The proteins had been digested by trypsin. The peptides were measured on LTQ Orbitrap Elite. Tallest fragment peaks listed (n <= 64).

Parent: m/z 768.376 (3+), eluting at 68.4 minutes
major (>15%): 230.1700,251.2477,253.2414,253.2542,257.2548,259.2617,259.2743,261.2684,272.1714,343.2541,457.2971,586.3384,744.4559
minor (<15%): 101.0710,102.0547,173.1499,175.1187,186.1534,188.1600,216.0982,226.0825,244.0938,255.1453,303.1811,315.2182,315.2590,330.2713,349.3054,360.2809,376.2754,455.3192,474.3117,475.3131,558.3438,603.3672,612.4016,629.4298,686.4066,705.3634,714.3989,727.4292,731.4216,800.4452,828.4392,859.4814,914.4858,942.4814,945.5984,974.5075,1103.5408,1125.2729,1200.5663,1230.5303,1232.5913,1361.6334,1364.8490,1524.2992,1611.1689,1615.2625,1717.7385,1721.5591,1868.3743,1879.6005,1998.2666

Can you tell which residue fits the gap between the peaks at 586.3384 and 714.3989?
The peaks are 128.0605 apart, matching glutamine (Q) with residue mass 128.0586.

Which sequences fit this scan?
[+229.1629]-LNEQNNEEEDDDK[+229.1629]PR
Conf.: 99%
Alternatives: nothing close

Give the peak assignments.
175.1187 [y1]; 272.1714 [y2]; 629.4298 [y3]; 315.2182 [y3++]; 744.4559 [y4]; 859.4814 [y5]; 974.5075 [y6]; 1103.5408 [y7]; 1232.5913 [y8]; 1361.6334 [y9]; 343.2541 [b1]; 457.2971 [b2]; 586.3384 [b3]; 714.3989 [b4]; 828.4392 [b5]; 942.4814 [b6]; 1200.5663 [b8]; 255.1453 [y2-NH3]; 612.4016 [y3-NH3]; 727.4292 [y4-NH3]; 315.2590 [a1]; 558.3438 [a3]; 686.4066 [a4]; 800.4452 [a5]; 914.4858 [a6]; 101.0710 [Imm-Q]; 102.0547 [Imm-E]; 230.1700 [cleaved tag]

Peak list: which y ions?
y1, y2, y3, y4, y5, y6, y7, y8 and y9.

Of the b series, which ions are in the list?
b1, b2, b3, b4, b5, b6 and b8.

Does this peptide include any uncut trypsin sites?
None were missed.

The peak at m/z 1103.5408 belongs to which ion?
The signal at m/z 1103.5408 corresponds to y7, namely the last 7 residues (EDDDKPR), charge 1+.